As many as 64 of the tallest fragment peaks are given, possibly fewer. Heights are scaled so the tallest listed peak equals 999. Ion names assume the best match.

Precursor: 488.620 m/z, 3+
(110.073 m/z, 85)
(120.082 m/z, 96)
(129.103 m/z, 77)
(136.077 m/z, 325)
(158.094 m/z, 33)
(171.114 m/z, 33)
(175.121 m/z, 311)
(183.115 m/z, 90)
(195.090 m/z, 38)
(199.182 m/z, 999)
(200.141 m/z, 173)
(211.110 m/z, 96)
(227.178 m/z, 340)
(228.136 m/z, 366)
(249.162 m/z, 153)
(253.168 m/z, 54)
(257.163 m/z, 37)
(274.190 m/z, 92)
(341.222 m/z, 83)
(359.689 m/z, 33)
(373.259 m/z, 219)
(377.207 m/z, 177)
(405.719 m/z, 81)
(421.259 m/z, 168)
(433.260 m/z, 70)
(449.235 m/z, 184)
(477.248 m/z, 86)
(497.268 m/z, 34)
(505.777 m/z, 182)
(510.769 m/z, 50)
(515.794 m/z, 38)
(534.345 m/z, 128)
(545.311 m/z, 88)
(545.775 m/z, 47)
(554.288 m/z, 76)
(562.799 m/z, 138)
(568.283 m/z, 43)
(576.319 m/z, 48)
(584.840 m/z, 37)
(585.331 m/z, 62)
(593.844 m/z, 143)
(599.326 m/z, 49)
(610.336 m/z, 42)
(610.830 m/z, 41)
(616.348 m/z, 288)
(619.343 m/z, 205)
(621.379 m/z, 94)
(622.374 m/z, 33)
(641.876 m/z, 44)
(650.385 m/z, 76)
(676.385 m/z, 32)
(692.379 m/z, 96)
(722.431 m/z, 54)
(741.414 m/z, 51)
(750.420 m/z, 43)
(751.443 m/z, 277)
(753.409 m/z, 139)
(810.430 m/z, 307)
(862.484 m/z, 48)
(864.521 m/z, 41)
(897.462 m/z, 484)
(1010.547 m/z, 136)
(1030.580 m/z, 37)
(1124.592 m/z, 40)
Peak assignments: 175.121: y1 +R; 274.190: y2 +V; 373.259: y3 +V; 616.348: y5 +QD; 753.409: y6 +H; 377.207: y6++; 810.430: y7 +G; 405.719: y7++; 897.462: y8 +S; 449.235: y8++; 1010.547: y9 +L; 505.777: y9++; 1124.592: y10 +N; 562.799: y10++; 619.343: y11++ +L; 227.178: b2 +LL; 158.094: y1-NH3; 257.163: y2-NH3; 599.326: y5-NH3; 497.268: y9-NH3++; 554.288: y10-NH3++; 610.336: y11-H2O++; 610.830: y11-NH3++; 199.182: a2; 195.090: int(GH); 200.141: int(LN-CO); 228.136: int(LN); 341.222: int(LLN); 110.073: immonium H
Match: LLLNLSGHQDVVR (very strong)
PTMs: none | Bonds covered: 10 of 12 | Measured neutral mass: 1462.838 Da

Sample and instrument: This sample is of Homo sapiens origin. The spectra were recorded with HCD fragmentation.